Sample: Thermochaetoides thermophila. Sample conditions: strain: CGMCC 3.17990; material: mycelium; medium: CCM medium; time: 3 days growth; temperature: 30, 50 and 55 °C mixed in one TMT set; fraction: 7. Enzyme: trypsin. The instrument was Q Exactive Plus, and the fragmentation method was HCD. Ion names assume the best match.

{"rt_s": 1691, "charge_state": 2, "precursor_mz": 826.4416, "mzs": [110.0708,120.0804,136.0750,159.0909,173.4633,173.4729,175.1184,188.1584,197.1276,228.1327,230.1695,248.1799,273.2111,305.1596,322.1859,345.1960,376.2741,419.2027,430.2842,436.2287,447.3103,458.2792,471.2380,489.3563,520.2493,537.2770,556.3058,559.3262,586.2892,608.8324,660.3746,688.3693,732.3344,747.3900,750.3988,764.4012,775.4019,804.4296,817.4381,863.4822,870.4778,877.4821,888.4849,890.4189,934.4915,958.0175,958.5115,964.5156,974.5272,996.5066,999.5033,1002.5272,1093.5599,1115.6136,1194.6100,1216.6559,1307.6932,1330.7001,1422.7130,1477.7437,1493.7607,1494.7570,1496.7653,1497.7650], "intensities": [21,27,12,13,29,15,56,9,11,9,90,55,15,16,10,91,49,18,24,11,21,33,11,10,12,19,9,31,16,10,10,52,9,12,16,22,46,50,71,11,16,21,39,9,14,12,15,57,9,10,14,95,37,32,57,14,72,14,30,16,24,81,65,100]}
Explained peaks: 175.12 is y1 +R, 322.19 is y2 +F, 436.23 is y3 +N, 537.28 is y4 +T, 764.40 is y6 +NI, 877.48 is y7 +L, 964.52 is y8 +S, 1093.56 is y9 +E, 1194.61 is y10 +T, 1307.69 is y11 +L, 345.20 is b1 +(+229.16)-D, 458.28 is b2 +L, 559.33 is b3 +T, 688.37 is b4 +E, 775.40 is b5 +S, 888.48 is b6 +L, 1002.53 is b7 +N, 1115.61 is b8 +I, 1216.66 is b9 +T, 1330.70 is b10 +N, 305.16 is y2-NH3, 419.20 is y3-NH3, 520.25 is y4-NH3, 870.48 is b6-H2O, 430.28 is a2, 660.37 is a4, 974.53 is a7, 817.44 is prec-H2O++, 228.13 is internal LN, 120.08 is Imm-F, 230.17 is tag ion
Ranking:
#1 (+229.16)-DLTESLNITNFR - 99%
Mods: a TMT 6/10/11-plex tag on the N-terminus
Formula: C69[13C]4H119N18[15N]O24
Error: -5.7 ppm
Intensity explained: 58%
Backbone bonds with an ion: 11 of 11
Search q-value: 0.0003
Observed mass: 1650.869 Da
Residues whose order the peaks leave open: none